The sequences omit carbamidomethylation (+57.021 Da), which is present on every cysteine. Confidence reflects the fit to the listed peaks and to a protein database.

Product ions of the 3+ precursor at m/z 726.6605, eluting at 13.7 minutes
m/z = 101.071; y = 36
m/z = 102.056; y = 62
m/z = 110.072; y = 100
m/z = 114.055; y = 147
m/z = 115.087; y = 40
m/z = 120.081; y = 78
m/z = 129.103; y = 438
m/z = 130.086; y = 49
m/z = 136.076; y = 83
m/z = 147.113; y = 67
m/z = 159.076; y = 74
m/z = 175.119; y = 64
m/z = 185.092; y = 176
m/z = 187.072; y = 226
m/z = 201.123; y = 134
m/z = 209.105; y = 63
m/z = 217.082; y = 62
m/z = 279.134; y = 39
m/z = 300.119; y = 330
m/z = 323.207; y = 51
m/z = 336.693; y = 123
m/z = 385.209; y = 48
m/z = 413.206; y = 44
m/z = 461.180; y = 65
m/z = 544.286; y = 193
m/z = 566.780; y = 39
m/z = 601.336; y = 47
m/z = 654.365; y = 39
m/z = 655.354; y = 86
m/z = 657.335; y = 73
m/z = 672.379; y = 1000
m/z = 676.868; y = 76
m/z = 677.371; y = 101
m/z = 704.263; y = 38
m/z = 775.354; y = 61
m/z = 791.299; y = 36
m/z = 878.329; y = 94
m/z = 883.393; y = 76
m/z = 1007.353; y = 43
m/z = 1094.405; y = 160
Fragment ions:
* 672.379 = y6
* 129.103 = y1-H2O
* 300.119 = b3
* 187.072 = internal AD
* 185.092 = b2
* 114.055 = b1
* 201.123 = y2-NH3
* 336.693 = y6++
* 655.354 = y6-NH3
* 883.393 = y17++
* 159.076 = internal SA
* 147.113 = y1
* 461.180 = internal DCKG
* 102.056 = E immonium
* 217.082 = internal SE
* 775.354 = y15++
* 130.086 = y1-NH3
* 385.209 = a4
* 413.206 = b4
* 566.780 = y10++
* 654.365 = y6-H2O
Candidate peptides:
- (+42.01)-AADISESSGADCKGDPRNSAK (90%)
PTMs: acetylation on the N-terminus; Formula: C85H140N28O37S; Matched intensity: 70%; Bond coverage: 8 of 20; Protein: Density-regulated protein (DENR, O43583); Protein's organism: Homo sapiens; Measured neutral mass: 2176.960 Da; Order not shown by the fragments: S5-E6, S7-D11, C12-D15, P16-A20

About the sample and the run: Sample from Homo sapiens. Experimental condition: material: peripheral blood mononuclear cells; treatment: inflammatory stimulation plus dexamethasone; extract: nuclear proteins; method: Q Exactive LC-MS/MS. The protein sample was treated with trypsin for digestion. For these spectra the fragmentation method was HCD.